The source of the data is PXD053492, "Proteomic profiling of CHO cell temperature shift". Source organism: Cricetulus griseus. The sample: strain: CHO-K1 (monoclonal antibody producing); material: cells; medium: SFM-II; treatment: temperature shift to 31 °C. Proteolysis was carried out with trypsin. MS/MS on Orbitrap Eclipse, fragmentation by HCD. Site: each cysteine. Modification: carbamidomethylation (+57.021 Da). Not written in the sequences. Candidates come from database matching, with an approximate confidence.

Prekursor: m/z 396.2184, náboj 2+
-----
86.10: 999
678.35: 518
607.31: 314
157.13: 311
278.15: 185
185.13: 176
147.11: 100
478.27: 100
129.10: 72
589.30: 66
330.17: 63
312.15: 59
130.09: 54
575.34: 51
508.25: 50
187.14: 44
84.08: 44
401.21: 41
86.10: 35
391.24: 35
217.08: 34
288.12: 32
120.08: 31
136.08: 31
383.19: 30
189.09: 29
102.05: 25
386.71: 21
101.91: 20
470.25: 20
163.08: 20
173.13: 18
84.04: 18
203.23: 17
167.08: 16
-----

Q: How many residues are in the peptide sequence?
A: Number of residues: 7.

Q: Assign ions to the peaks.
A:
| m/z | ion |
|---|---|
| 147.11 | y1 +K |
| 278.15 | y2 +M |
| 391.24 | y3 +I |
| 478.27 | y4 +S |
| 607.31 | y5 +E |
| 678.35 | y6 +A |
| 185.13 | b2 +LA |
| 401.21 | b4 +ES |
| 129.10 | y1-H2O |
| 130.09 | y1-NH3 |
| 589.30 | y5-H2O |
| 383.19 | b4-H2O |
| 157.13 | a2 |
| 189.09 | int ES-CO |
| 217.08 | int ES |
| 288.12 | int AES |
| 312.15 | int ESI-H2O |
| 330.17 | int ESI |
| 84.04 | Imm-E-H2O |
| 84.08 | Imm-K-NH3 |
| 86.10 | Imm-L/I |
| 102.05 | Imm-E |

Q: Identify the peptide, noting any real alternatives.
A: LAESIMK [99%]

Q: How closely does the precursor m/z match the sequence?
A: The m/z calculates to 396.2202, so the error is -4.6 ppm.

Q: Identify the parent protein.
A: L-lactate dehydrogenase (I79_017480, G3I255), residues 309 to 315; the same sequence is also encoded elsewhere (other genes: 2).

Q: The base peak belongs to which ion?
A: m/z 86.10 represents Imm-L/I, namely the immonium ion of leucine or isoleucine.

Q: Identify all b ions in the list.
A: b2 and b4.